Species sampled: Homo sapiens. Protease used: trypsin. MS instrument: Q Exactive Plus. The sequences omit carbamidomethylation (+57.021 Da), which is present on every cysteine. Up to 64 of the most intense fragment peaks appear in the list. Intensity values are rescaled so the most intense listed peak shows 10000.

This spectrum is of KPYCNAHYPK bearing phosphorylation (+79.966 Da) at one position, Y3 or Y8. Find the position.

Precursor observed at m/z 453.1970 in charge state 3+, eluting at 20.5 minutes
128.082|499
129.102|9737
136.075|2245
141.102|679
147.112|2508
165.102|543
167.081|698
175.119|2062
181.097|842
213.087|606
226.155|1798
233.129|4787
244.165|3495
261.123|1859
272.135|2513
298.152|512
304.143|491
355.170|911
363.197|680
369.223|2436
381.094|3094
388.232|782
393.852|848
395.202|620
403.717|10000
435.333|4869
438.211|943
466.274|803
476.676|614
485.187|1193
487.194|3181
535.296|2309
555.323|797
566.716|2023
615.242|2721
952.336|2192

Take y7²⁺ at 485.187 and y3 at 487.194: this evidence fits Y8 and not Y3. The modification is located at Y8, i.e. KPYCNAHY[Phospho]PK.

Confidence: almost certain, 98%
Identified fragments: y1-H2O = 129.102 | imm Y = 136.075 | y1 = 147.112 | b2 = 226.155 | y2 = 244.165 | y7-NH3²⁺ = 476.676 | y7²⁺ = 485.187 | y3 = 487.194 | y8²⁺ = 566.716 | y9²⁺ = 615.242 | y7-NH3 = 952.336